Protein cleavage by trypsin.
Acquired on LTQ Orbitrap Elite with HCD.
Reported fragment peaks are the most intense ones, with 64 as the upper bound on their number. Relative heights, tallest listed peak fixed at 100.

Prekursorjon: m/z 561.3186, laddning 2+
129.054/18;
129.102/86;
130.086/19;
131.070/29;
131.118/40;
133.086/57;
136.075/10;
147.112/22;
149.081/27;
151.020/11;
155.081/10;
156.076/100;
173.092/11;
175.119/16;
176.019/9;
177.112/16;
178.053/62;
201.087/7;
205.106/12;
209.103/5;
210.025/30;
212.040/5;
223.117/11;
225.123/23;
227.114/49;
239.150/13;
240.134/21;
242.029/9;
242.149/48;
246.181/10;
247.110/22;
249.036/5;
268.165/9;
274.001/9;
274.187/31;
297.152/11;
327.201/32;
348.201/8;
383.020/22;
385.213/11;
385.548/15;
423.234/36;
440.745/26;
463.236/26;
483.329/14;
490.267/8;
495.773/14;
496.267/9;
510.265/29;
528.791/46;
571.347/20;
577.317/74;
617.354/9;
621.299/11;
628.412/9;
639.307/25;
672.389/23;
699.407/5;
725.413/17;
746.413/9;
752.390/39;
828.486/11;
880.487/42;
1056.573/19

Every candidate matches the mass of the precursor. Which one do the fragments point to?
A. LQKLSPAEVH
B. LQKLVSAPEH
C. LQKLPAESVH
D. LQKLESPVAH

D.

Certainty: 99%
Annotated peaks: 156.076 -> y1 +H | 227.114 -> y2 +A | 423.234 -> y4 +PV | 510.265 -> y5 +S | 639.307 -> y6 +E | 752.390 -> y7 +L | 880.487 -> y8 +K | 440.745 -> y8^2+ | 242.149 -> b2 +LQ | 483.329 -> b4 +KL | 699.407 -> b6 +ES | 209.103 -> y2-18 | 621.299 -> y6-18 | 495.773 -> y9-18^2+ | 496.267 -> y9-17^2+ | 225.123 -> b2-17 | 268.165 -> int. PVA